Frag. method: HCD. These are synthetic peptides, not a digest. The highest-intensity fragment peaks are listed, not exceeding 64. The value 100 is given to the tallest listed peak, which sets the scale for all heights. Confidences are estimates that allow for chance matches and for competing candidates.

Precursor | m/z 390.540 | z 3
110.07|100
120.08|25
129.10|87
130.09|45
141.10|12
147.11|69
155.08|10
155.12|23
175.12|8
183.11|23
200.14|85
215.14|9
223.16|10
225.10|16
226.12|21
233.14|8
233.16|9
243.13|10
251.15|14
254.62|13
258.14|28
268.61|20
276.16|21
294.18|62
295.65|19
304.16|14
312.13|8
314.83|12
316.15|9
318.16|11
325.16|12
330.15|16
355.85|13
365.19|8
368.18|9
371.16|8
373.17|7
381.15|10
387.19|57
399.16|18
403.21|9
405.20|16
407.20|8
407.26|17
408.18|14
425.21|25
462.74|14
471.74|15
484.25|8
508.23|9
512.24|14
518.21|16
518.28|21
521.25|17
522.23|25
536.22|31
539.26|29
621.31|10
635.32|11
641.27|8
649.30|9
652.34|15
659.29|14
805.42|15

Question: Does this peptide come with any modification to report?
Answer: No.

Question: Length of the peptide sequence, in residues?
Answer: It has 10 residues.

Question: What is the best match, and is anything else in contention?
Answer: NIHSSSHIFK
Confidence: almost certain, 99%

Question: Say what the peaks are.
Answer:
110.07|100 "immonium H"
120.08|25 "immonium F"
129.10|87 "y1-H2O"
130.09|45 "y1-NH3"
141.10|12 "n/a"
147.11|69 "y1"
155.08|10 "n/a"
155.12|23 "n/a"
175.12|8 "n/a"
183.11|23 "n/a"
200.14|85 "a2"
215.14|9 "n/a"
223.16|10 "internal IH-CO"
225.10|16 "internal HS"
226.12|21 "n/a"
233.14|8 "n/a"
233.16|9 "n/a"
243.13|10 "n/a"
251.15|14 "internal IH"
254.62|13 "n/a"
258.14|28 "n/a"
268.61|20 "n/a"
276.16|21 "n/a"
294.18|62 "y2"
295.65|19 "n/a"
304.16|14 "n/a"
312.13|8 "internal HSS"
314.83|12 "y8^3"
316.15|9 "n/a"
318.16|11 "n/a"
325.16|12 "n/a"
330.15|16 "n/a"
355.85|13 "n/a"
365.19|8 "b3"
368.18|9 "n/a"
371.16|8 "n/a"
373.17|7 "b7-H2O^2"
381.15|10 "n/a"
387.19|57 "n/a"
399.16|18 "internal HSSS"
403.21|9 "y7^2"
405.20|16 "n/a"
407.20|8 "n/a"
407.26|17 "y3"
408.18|14 "n/a"
425.21|25 "internal IHSS"
462.74|14 "y8-H2O^2"
471.74|15 "y8^2"
484.25|8 "n/a"
508.23|9 "n/a"
512.24|14 "n/a"
518.21|16 "n/a"
518.28|21 "n/a"
521.25|17 "b5-H2O"
522.23|25 "b5-NH3"
536.22|31 "n/a"
539.26|29 "b5"
621.31|10 "n/a"
635.32|11 "n/a"
641.27|8 "n/a"
649.30|9 "n/a"
652.34|15 "n/a"
659.29|14 "n/a"
805.42|15 "y7"